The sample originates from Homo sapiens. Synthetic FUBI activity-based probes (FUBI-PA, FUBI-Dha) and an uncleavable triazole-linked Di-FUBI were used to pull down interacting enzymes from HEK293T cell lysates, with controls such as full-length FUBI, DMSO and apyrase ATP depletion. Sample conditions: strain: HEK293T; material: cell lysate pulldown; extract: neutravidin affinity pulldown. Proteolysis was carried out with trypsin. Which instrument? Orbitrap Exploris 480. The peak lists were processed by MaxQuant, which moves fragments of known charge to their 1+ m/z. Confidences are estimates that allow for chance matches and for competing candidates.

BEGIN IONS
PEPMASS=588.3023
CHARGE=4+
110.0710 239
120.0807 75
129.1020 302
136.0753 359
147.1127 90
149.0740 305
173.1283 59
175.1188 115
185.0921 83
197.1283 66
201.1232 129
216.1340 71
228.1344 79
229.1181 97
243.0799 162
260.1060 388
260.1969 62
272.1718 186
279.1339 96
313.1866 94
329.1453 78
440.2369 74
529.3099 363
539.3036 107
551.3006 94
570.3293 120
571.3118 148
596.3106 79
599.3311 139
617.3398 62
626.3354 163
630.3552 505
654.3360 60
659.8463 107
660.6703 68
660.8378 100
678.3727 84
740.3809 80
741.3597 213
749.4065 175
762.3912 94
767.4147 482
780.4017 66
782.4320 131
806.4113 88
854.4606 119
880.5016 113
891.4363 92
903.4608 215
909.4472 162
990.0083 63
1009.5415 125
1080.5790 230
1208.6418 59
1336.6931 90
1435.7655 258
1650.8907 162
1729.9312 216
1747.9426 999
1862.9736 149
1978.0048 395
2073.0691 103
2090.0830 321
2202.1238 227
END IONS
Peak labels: y(1) +R at 175.1188, y(2) +P at 272.1718, y(5) +GSL at 529.3099, y(6) +T at 630.3552, y(7) +H at 767.4147, y(8) +L at 880.5016, y(9) +E at 1009.5415, y(10) +A at 1080.5790, y(11) +Q at 1208.6418, y(12) +Q at 1336.6931, y(13) +V at 1435.7655, y(14)^2+ +K at 782.4320, y(15) +S at 1650.8907, y(16) +P at 1747.9426, y(17) +N[Deamidated] at 1862.9736, y(18) +D at 1978.0048, y(20)^3+ +QL at 740.3809, b(2) +MQ at 260.1060, y(4)-NH3^2+ at 228.1344, y(7)-H2O at 749.4065, y(11)-NH3^2+ at 596.3106, y(12)-H2O^2+ at 659.8463, y(16)-H2O at 1729.9312, y(19)-H2O at 2073.0691, y(20)-NH3 at 2202.1238, b(2)-NH3 at 243.0799, int. SL-CO at 173.1283, int. PS at 185.0921, int. SL at 201.1232, int. SK at 216.1340, int. LD at 229.1181, int. PSK at 313.1866, int. QAE at 329.1453, immonium H at 110.0710
Best hit: MQLDN[Deamidated]PSKVQQAELHTGSLPR
Reliability: 80%
Could also be: MQLDNPSKVQQAELHTGSLPR picked at isotope +1, 15%
Source protein: Acetyl-CoA carboxylase 1 (ACACA, Q13085) | Taxon: Homo sapiens | Measured neutral mass: 2349.180 Da